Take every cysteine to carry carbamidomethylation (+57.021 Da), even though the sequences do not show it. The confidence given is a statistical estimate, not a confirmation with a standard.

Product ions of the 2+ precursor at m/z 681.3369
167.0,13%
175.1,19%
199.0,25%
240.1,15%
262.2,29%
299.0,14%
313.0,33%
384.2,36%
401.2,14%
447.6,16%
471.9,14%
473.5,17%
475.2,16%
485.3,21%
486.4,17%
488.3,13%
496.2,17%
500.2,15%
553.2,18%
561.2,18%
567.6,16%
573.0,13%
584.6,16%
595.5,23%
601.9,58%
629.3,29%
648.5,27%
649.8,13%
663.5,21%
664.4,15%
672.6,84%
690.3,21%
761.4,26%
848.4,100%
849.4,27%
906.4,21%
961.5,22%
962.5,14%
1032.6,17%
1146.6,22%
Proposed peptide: QSNAISAELADSR (99%)
Mods: none
Elemental formula: C54H92N18O23
Mass error: +0.7 ppm
Intensity explained: 53%
Labelled peaks:
y1	175.1
y2	262.2
y5	561.2
y6	690.3
y7	761.4
y8	848.4
y9	961.5
y10	1032.6
y11	1146.6
b4	401.2
b2-NH3	199.0
b3-NH3	313.0
b4-NH3	384.2
p-H2O(2+)	672.6
y8 M+1	849.4
y9 M+1	962.5

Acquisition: Proteolysis was carried out with trypsin. The fragmentation method was HCD, and the measurements were made on Orbitrap Fusion. Expect fragment mass errors of up to 0.5 m/z.